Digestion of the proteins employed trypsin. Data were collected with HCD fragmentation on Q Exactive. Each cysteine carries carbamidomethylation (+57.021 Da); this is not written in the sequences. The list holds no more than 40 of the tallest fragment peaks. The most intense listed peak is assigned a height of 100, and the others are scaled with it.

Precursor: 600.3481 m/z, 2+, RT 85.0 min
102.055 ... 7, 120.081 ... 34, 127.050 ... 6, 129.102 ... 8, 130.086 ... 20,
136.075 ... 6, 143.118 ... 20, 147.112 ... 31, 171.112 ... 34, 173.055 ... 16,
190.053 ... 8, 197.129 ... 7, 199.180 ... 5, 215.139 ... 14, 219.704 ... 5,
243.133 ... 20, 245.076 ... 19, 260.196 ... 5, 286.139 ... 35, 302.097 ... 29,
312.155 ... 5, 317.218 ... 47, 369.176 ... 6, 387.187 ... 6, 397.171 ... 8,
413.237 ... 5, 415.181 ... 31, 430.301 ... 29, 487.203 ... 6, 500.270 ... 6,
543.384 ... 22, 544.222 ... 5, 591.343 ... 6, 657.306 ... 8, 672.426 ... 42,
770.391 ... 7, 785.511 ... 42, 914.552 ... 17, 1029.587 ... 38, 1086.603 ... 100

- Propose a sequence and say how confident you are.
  {"DIGEQ(deam)LLIAVK": "highly likely"}

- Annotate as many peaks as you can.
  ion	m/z
y1	147.112
y3	317.218
y4	430.301
y5	543.384
y7	785.511
y8	914.552
b3	286.139
b4	415.181
b5	544.222
b6	657.306
b7	770.391
y1-H2O	129.102
y1-NH3	130.086
b4-H2O	397.171
a4	387.187
p-H2O^2	591.343
internal IG-CO	143.118
internal IG	171.112
internal Q(deam)L-CO	215.139
internal Q(deam)L	243.133
immonium E	102.055

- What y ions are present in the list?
  y1, y3, y4, y5, y7 and y8.

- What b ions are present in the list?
  b3, b4, b5, b6 and b7.